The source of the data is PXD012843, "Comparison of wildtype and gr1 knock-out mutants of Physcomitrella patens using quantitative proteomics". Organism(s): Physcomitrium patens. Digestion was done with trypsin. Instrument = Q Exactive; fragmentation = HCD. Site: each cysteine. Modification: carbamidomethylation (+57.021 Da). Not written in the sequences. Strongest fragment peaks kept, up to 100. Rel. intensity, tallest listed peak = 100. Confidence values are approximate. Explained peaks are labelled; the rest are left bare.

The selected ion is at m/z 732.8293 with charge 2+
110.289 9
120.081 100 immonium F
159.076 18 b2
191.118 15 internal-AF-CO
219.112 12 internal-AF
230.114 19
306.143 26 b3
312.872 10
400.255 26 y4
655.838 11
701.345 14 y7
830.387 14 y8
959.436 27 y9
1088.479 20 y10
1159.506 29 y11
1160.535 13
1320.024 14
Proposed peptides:
* SAFAEEEADDGPVK	99%
PTMs: none
Calculated monoisotopic mass: 1463.6416 Da
Matched intensity: 80%
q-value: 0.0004
Neutral mass: 1463.644 Da
Residues the ladder does not order: S1-A2, A8-D10, G11-K14